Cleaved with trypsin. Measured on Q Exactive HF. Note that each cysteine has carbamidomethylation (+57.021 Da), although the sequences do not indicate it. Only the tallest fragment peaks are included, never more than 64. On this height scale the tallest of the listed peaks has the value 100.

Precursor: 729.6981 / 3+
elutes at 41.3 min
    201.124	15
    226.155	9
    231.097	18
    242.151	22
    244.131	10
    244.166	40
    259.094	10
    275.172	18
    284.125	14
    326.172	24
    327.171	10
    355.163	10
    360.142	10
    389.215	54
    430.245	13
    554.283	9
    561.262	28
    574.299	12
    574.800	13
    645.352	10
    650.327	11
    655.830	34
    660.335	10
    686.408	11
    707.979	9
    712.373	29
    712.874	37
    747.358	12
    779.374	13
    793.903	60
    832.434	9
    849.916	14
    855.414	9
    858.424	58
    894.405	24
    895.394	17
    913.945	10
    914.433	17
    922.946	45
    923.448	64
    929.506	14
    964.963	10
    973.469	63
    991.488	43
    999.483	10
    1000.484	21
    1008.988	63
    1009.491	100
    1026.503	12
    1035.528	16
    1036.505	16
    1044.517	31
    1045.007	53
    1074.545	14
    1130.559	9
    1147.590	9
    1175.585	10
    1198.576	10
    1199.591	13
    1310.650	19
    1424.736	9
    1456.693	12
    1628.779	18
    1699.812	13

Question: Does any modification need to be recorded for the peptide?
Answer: No, none to report.

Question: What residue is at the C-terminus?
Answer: Lysine (K)

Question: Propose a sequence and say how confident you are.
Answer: VAATEEYLYRPFSVGDNGAK
Chance of being right: 99%

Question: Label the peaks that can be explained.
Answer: 201.124 -> y2-NH3+; 231.097 -> internal-TE; 242.151 -> b3+; 244.131 -> internal-AAT; 259.094 -> internal-EE; 275.172 -> y3+; 360.142 -> internal-TEE; 389.215 -> y4+; 561.262 -> y6+; 574.299 -> y11++; 574.800 -> y11++ 13C; 655.830 -> y12++; 660.335 -> y7+; 712.373 -> y13++; 712.874 -> y13++ 13C; 747.358 -> y8+; 793.903 -> y14++; 849.916 -> y15-NH3++; 858.424 -> y15++; 913.945 -> y16-H2O++; 914.433 -> y16-NH3++; 922.946 -> y16++; 923.448 -> y16++ 13C; 964.963 -> y17-NH3++; 973.469 -> y17++; 991.488 -> y10+; 1000.484 -> y18-NH3++; 1008.988 -> y18++; 1009.491 -> y18++ 13C; 1044.517 -> y19++; 1130.559 -> y11-NH3+; 1147.590 -> y11+; 1310.650 -> y12+

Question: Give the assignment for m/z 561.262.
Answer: m/z: 561.262 | Ion: y6+ | Description: the last 6 residues (GDNGAK), charge 1+

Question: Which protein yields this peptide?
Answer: Apolipophorin isoform X1 (LOC113521068, A0A6J1X726), residues 232 to 251.

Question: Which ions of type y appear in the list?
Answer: y3, y4, y6, y7, y8, y10, y11, y12, y13, y14, y15, y16, y17, y18 and y19.